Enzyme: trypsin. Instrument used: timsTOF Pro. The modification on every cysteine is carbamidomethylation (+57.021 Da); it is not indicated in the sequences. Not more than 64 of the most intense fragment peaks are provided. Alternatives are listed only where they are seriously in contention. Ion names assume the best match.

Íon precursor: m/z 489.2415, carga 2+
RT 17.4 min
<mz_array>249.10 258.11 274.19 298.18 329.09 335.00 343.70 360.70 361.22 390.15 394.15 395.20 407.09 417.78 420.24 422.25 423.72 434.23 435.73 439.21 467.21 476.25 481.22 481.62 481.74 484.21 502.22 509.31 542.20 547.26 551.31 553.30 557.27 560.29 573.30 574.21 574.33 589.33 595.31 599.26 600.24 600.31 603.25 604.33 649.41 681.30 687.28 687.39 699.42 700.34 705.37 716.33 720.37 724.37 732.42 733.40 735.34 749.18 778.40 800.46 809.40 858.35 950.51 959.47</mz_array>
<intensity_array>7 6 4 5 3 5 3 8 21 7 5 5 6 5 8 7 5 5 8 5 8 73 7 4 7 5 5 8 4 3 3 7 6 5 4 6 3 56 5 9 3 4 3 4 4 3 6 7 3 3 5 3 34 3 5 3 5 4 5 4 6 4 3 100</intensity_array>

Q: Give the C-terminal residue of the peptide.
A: R, arginine.

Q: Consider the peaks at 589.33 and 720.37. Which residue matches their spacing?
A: The interval measures 131.04 and matches methionine (M), residue mass 131.04.

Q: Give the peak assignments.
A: 258.11 b2, 274.19 y2, 361.22 y3, 476.25 y4, 589.33 y5, 600.24 b5-NH3, 720.37 y6

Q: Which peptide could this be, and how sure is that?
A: {"QEMLN(deam)SVR": "99%"}

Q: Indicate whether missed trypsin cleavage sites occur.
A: None.

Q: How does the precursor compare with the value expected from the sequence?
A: By calculation the m/z is 489.2397, which means an error of +3.7 ppm.